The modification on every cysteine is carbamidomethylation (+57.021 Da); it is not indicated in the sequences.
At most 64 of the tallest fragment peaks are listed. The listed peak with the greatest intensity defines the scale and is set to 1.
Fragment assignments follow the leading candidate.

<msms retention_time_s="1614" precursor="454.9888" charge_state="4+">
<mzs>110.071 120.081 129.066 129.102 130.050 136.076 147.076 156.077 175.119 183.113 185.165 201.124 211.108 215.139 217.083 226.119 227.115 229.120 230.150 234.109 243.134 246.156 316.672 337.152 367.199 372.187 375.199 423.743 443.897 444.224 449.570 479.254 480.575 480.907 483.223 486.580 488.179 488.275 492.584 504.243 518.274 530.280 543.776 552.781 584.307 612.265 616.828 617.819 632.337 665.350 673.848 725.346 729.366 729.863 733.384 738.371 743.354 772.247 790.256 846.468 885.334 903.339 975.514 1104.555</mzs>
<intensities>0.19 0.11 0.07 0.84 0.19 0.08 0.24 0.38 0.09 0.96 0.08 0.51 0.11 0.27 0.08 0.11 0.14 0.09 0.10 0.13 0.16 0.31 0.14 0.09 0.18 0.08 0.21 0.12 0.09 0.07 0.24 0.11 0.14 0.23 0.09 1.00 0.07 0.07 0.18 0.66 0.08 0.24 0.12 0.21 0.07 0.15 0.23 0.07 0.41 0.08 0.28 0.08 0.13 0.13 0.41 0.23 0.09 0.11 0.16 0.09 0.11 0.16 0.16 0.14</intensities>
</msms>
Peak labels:
175.119,y1+ +R
246.156,y2+ +A
375.199,y3+ +E
504.243,y4+ +E
632.337,y5+ +K
316.672,y5++
733.384,y6+ +T
367.199,y6++
846.468,y7+ +I
423.743,y7++
975.514,y8+ +E
1104.555,y9+ +E
552.781,y9++
616.828,y10++ +K
673.848,y11++ +N
449.570,y11+++
738.371,y12++ +E
492.584,y12+++
530.280,y13+++ +I
229.120,b2+ +EV
479.254,y8-H2O++
543.776,y9-H2O++
729.366,y12-H2O++
729.863,y12-NH3++
211.108,b2-H2O+
201.124,a2+
215.139,int IT
230.150,int TK
243.134,int IE
372.187,int ENK
Leading candidate: EVIENKEEITKEEAR, 99%
Calculated mass: 1815.9214 Da
Bond coverage: 13 of 14
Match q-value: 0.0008
Residues whose order the peaks leave open: E1-V2

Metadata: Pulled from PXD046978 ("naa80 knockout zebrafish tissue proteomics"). The sample material stems from Danio rerio. Sample details: material: gut; genotype: wild type. Enzyme: trypsin. Note that the data were acquired on Orbitrap Exploris 480 with HCD fragmentation.